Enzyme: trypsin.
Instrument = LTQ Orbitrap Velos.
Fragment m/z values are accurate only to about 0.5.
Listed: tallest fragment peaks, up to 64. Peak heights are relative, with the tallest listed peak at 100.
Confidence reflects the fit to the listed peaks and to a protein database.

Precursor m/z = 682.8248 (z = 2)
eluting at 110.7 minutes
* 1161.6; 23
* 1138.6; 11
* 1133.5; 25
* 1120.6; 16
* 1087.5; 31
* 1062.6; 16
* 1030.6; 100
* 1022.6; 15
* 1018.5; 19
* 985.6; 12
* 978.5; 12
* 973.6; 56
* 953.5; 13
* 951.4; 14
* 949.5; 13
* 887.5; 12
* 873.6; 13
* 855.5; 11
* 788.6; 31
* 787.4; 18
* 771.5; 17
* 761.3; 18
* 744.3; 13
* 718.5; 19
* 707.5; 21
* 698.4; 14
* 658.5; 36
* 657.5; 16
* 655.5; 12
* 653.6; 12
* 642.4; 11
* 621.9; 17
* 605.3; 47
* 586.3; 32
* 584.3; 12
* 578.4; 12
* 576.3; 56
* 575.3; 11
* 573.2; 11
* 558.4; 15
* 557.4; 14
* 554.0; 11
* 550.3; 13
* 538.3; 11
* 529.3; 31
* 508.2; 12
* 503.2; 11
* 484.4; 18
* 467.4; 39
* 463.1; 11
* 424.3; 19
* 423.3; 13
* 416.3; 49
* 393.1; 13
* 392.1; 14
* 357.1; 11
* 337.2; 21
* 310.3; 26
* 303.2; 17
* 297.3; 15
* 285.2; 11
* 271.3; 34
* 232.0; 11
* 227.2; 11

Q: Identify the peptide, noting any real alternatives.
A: C[+57.0215]AC[+57.0215]DSLELLQR
Chance of being right: 99%
Not ruled out: none in contention

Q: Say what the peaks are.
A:
y2	303.2
y3	416.3
y4	529.3
y5	658.5
y6	771.5
y8	973.6
y9	1133.5
b2	232.0
b3	392.1
b8	949.5
b9	1062.6
y2-H2O	285.2

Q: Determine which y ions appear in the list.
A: y2, y3, y4, y5, y6, y8 and y9.

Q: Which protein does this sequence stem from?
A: Ribose-phosphate pyrophosphokinase, putative (LDBPK_080520, E9B9F7), residues 243 to 253 (not unique: other genes encoding it, 3).

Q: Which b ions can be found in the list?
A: b2, b3, b8 and b9.